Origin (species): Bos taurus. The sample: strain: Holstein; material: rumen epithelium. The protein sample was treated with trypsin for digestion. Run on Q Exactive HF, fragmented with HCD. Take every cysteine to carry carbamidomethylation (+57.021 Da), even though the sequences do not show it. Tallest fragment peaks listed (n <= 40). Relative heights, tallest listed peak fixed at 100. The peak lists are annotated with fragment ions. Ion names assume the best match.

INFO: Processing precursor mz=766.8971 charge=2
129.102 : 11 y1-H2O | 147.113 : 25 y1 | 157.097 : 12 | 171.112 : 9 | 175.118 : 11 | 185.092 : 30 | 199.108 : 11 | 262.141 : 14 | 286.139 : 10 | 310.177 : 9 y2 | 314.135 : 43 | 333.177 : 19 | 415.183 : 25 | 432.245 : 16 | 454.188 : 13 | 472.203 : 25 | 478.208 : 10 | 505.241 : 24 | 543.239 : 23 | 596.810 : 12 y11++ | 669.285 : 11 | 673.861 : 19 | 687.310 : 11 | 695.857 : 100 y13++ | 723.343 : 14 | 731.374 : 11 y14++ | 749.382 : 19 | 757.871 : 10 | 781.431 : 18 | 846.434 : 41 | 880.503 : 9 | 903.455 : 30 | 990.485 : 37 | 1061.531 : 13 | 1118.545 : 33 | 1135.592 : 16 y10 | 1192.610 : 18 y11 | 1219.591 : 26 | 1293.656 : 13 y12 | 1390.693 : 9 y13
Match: AAPTGPPRPFSSGYK
ID confidence: near certain, 99%
Calculated monoisotopic mass: 1531.7783 Da | Backbone bonds with an ion: 7 of 14 | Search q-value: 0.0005 | Protein: Zinc finger protein 185 with LIM domain (ZNF185, A0A3Q1MPD6) | Location: 125-139 | Species: Bos taurus | Measured neutral mass: 1531.780 Da | Order taken from the database: P6-G13